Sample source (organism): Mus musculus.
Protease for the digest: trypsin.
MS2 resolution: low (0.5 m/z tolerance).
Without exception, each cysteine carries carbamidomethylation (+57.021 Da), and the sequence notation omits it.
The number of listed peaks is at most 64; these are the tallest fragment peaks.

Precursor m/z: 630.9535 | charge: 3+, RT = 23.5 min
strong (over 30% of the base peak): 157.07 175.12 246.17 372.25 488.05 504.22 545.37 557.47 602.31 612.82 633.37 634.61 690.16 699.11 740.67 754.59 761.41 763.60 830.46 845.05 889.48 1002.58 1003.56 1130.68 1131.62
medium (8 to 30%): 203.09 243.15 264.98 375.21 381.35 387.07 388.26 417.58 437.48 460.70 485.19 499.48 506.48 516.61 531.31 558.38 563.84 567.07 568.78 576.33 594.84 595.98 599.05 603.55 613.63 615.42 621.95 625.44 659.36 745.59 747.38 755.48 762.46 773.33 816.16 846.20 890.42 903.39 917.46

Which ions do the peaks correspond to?
175.12: y1 or a2
203.09: b2
246.17: y2
375.21: y3
381.35: b6^2 or y6^2
504.22: y4
506.48: b12^3
563.84: y13^3
602.31: y14^3
615.42: y5-H2O
633.37: y5
634.61: y10^2
699.11: y11^2
761.41: y6 or b6
763.60: y12^2
845.05: y13^2
889.48: y7 or b7
1002.58: y8 or b8
1130.68: y9
1131.62: y9 isotope

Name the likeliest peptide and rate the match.
SDYEEHQLQKEEEAR (prob. 0.99)

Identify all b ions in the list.
b2 and b12.

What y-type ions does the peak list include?
y2, y3, y4, y5, y9, y10, y11, y12, y13 and y14.

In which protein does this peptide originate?
RNA demethylase ALKBH5 (Alkbh5, Q3TSG4), residues 70 to 84.